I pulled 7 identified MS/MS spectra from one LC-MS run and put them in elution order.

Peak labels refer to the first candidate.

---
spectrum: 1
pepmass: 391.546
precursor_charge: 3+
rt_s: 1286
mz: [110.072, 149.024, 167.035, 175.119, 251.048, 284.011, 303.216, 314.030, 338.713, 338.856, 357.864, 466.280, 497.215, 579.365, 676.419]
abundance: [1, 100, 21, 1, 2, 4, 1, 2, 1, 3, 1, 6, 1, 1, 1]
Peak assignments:
| m/z | ion |
|---|---|
| 466.28 | y3 |
| 338.86 | y8^3 |
| 175.12 | y1 |
| 338.71 | y5^2 |
| 579.37 | y4 |
| 303.22 | y2 |
| 676.42 | y5 |
| 110.07 | immonium H |
| 357.86 | y9^3 |
| 497.22 | b5 |
Leading candidate: TGHNSPLYKR
Reliability: highly likely, 90%
Modifications: none
Chemical formula: C51H81N17O15
Precursor neutral mass: 1171.616 Da

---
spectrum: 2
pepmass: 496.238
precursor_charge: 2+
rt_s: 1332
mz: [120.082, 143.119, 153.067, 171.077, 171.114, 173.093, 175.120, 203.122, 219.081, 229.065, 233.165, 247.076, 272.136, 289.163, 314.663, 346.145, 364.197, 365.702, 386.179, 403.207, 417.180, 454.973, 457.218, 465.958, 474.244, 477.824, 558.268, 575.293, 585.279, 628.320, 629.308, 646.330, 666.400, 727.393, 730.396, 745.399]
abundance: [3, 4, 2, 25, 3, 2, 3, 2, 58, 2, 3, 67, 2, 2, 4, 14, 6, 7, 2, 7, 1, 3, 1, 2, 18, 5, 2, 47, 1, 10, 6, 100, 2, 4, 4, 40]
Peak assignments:
| m/z | ion |
|---|---|
| 646.33 | y6 |
| 247.08 | b2 |
| 219.08 | a2 |
| 575.29 | y5 |
| 745.40 | y7 |
| 474.24 | y4 |
| 346.15 | b3 |
| 628.32 | y6-H2O |
| 403.21 | y3 |
| 364.20 | y7-H2O^2 |
| 629.31 | y6-NH3 |
| 727.39 | y7-H2O |
| 314.66 | y6-H2O^2 |
| 143.12 | int VA-CO |
| 171.11 | int VA |
| 175.12 | y1 |
| 289.16 | y2 |
| 229.07 | b2-H2O |
| 386.18 | y3-NH3 |
| 272.14 | y2-NH3 |
| 558.27 | y5-NH3 |
| 173.09 | int AT |
| 457.22 | y4-NH3 |
| 417.18 | b4 |
Leading candidate: DMVATANNR
Reliability: almost certain, 99%
Modifications: none
Chemical formula: C38H66N14O15S
Precursor neutral mass: 990.461 Da

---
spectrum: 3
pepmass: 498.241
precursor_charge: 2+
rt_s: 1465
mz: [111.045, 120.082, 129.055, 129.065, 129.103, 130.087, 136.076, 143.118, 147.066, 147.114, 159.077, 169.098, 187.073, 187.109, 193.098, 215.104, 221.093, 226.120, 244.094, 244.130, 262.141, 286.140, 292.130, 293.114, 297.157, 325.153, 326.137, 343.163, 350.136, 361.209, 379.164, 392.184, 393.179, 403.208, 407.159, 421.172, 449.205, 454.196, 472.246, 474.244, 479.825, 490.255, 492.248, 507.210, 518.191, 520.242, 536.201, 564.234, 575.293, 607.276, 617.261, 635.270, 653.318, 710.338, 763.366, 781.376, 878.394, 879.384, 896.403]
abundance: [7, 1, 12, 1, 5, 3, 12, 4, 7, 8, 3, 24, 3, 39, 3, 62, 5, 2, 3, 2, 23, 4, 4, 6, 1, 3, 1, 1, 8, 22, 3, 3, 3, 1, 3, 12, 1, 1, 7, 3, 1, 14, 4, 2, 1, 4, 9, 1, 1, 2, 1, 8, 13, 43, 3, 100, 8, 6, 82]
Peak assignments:
| m/z | ion |
|---|---|
| 781.38 | y7 |
| 896.40 | y8 |
| 215.10 | b2 |
| 710.34 | y6 |
| 187.11 | a2 |
| 262.14 | y2 |
| 361.21 | y3 |
| 490.26 | y4 |
| 653.32 | y5 |
| 136.08 | immonium Y |
| 421.17 | int AGYE |
| 147.11 | y1 |
| 350.14 | int GYE |
| 878.39 | y8-H2O |
| 635.27 | b6 |
| 472.25 | y4-H2O |
| 879.38 | y8-NH3 |
| 293.11 | int YE |
| 129.10 | y1-H2O |
| 221.09 | int GY |
| 286.14 | b3 |
| 292.13 | int AGY |
| 159.08 | int DA-CO |
| 193.10 | int GY-CO |
| 407.16 | int DAGY |
| 325.15 | b4-H2O |
| 130.09 | y1-NH3 |
| 244.09 | int DAG |
| 187.07 | int DA |
| 763.37 | y7-H2O |
| 392.18 | int YEV |
| 244.13 | y2-H2O |
| 607.28 | a6 |
| 507.21 | int YEVD |
| 449.21 | int GYEV |
| 617.26 | b6-H2O |
| 343.16 | b4 |
| 129.07 | int AG |
Leading candidate: VDAGYEVDK
Reliability: almost certain, 99%
Modifications: none
Chemical formula: C43H66N10O17
Precursor neutral mass: 994.467 Da

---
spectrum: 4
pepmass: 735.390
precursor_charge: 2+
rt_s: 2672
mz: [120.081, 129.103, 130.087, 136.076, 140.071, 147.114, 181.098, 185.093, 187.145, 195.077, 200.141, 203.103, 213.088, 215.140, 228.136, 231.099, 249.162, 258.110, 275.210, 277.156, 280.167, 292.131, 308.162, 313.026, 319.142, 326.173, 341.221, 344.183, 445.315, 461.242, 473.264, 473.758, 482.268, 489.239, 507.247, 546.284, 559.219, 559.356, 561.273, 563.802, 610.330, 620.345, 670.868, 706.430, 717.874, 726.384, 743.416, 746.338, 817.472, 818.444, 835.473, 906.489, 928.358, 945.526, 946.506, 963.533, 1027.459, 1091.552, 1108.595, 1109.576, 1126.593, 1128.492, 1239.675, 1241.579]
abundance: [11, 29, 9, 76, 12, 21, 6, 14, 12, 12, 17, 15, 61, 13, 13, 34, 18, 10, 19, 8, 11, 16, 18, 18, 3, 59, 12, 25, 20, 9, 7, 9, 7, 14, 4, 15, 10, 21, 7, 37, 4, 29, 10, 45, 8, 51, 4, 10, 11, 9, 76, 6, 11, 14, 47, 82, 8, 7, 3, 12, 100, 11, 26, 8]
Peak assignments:
| m/z | ion |
|---|---|
| 1126.59 | y9 |
| 963.53 | y8 |
| 835.47 | y7 |
| 136.08 | immonium Y |
| 213.09 | b2-H2O |
| 326.17 | b3-H2O |
| 726.38 | precursor-H2O^2 |
| 946.51 | y8-NH3 |
| 706.43 | y6 |
| 563.80 | y9^2 |
| 231.10 | b2 |
| 620.35 | y10^2 |
| 129.10 | y1-H2O |
| 1239.68 | y10 |
| 344.18 | b3 |
| 147.11 | y1 |
| 559.36 | y5 |
| 445.32 | y4 |
| 275.21 | y2 |
| 249.16 | int LY-CO |
| 292.13 | int YQ |
| 203.10 | a2 |
| 945.53 | y8-H2O |
| 489.24 | b4-H2O |
| 215.14 | int TL |
| 1109.58 | y9-NH3 |
| 187.15 | int TL-CO |
| 120.08 | immonium F |
| 670.87 | y11^2 |
| 746.34 | b6-H2O |
| 258.11 | int QE |
| 473.76 | y8-NH3^2 |
| 130.09 | y1-NH3 |
| 818.44 | y7-NH3 |
| 277.16 | int LY |
| 482.27 | y8^2 |
| 473.26 | y8-H2O^2 |
| 507.25 | b4 |
| 1108.60 | y9-H2O |
| 319.14 | int FNG |
Leading candidate: ETLYQEFNGLKK
Reliability: almost certain, 99%
Modifications: none
Chemical formula: C67H104N16O21
Precursor neutral mass: 1468.765 Da

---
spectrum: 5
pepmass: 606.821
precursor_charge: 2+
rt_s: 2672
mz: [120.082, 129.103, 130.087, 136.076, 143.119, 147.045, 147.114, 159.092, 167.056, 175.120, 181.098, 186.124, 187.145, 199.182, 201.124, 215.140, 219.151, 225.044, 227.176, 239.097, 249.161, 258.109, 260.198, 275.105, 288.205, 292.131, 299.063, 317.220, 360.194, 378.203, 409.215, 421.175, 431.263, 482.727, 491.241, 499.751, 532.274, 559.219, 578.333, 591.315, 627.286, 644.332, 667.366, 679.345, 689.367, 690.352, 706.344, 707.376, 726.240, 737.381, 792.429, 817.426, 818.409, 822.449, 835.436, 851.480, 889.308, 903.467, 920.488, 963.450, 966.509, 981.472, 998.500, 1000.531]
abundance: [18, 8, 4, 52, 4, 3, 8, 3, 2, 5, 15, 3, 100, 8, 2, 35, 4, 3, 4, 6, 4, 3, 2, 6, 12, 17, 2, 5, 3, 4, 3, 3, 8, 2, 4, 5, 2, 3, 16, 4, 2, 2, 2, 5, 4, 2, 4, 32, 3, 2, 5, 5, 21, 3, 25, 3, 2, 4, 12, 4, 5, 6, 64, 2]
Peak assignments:
| m/z | ion |
|---|---|
| 187.15 | a2 |
| 998.50 | y8 |
| 136.08 | immonium Y |
| 215.14 | b2 |
| 707.38 | y6 |
| 835.44 | y7 |
| 818.41 | y7-NH3 |
| 120.08 | immonium F |
| 292.13 | int YQ |
| 578.33 | y5 |
| 129.10 | y1-H2O |
| 431.26 | y4 |
| 147.11 | y1 |
| 981.47 | y8-NH3 |
| 317.22 | y3 |
| 817.43 | y7-H2O |
| 499.75 | y8^2 |
| 491.24 | y8-NH3^2 |
| 130.09 | y1-NH3 |
| 689.37 | y6-H2O |
| 378.20 | b3 |
| 409.22 | y7-H2O^2 |
| 421.18 | int YQE |
| 360.19 | b3-H2O |
| 258.11 | int QE |
| 260.20 | y2 |
| 690.35 | y6-NH3 |
Leading candidate: TLYQEFNGLK
Reliability: almost certain, 99%
Modifications: none
Chemical formula: C56H85N13O17
Precursor neutral mass: 1211.627 Da

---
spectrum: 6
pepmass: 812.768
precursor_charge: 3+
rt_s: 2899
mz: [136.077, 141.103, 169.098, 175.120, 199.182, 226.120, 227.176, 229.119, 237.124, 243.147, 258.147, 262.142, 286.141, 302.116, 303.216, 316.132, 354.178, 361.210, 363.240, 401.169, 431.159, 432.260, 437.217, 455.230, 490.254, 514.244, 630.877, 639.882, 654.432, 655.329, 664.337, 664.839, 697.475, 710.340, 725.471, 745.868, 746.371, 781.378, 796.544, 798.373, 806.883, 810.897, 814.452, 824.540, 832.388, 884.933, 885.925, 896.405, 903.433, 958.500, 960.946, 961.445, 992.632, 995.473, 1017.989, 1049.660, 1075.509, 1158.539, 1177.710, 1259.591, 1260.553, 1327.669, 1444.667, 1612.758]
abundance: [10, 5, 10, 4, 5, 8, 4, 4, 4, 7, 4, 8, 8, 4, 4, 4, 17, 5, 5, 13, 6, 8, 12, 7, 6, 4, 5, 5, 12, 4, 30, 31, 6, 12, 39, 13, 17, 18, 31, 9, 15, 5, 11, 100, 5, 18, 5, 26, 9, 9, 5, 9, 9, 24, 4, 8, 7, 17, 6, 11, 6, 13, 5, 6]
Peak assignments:
| m/z | ion |
|---|---|
| 824.54 | b8 |
| 725.47 | b7 |
| 796.54 | a8 |
| 896.41 | y8 |
| 995.47 | y9 |
| 781.38 | y7 |
| 354.18 | int PAGQ |
| 1158.54 | y10 |
| 806.88 | y15^2 |
| 710.34 | y6 |
| 654.43 | b6 |
| 1259.59 | y11 |
| 136.08 | immonium Y |
| 169.10 | int PA |
| 992.63 | b10 |
| 798.37 | y15-NH3^2 |
| 262.14 | y2 |
| 1049.66 | b11 |
| 226.12 | int PAG |
| 455.23 | int PAGQT |
| 490.25 | y4 |
| 697.48 | a7 |
| 1612.76 | y15 |
| 1177.71 | b12 |
| 630.88 | b13-H2O^2 |
| 639.88 | b13^2 |
| 141.10 | int PA-CO |
| 1444.67 | y13 |
| 199.18 | int LL-CO |
| 361.21 | y3 |
| 363.24 | b7^2 |
| 229.12 | int EV |
| 227.18 | int LL |
Leading candidate: RLLLSAAVPAGQTYVDAGYEVDK
Reliability: almost certain, 99%
Modifications: none
Chemical formula: C109H174N28O35
Precursor neutral mass: 2435.282 Da
Likely co-fragmented peptide: DGLDLDWEYPGSQGSPAVDKER [z=3] - y1 175.12, b3 286.14, b4 401.17, y3 432.26, y7 814.45, y9 958.50, y13 1327.67

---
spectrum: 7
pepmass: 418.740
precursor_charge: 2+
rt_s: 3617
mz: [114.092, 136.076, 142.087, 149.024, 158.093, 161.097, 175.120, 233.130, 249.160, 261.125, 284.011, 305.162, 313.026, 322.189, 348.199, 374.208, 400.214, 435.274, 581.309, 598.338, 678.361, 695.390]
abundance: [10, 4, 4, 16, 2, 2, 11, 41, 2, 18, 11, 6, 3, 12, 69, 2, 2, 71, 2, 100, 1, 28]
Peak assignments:
| m/z | ion |
|---|---|
| 598.34 | y4 |
| 435.27 | y3 |
| 348.20 | y5^2 |
| 233.13 | int PY-CO |
| 695.39 | y5 |
| 261.13 | int PY |
| 322.19 | y2 |
| 175.12 | y1 |
| 114.09 | a1 |
| 305.16 | y2-NH3 |
| 136.08 | immonium Y |
| 142.09 | b1 |
| 581.31 | y4-NH3 |
| 374.21 | a3 |
| 158.09 | y1-NH3 |
| 678.36 | y5-NH3 |
Leading candidate: [Acetyl]-VPYIFR
Reliability: almost certain, 99%
Modifications: acetylation on the N-terminus
Chemical formula: C42H61N9O9
Precursor neutral mass: 835.465 Da

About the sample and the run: In terms of species, the sample is from Homo sapiens. Note that fragmentation was by HCD.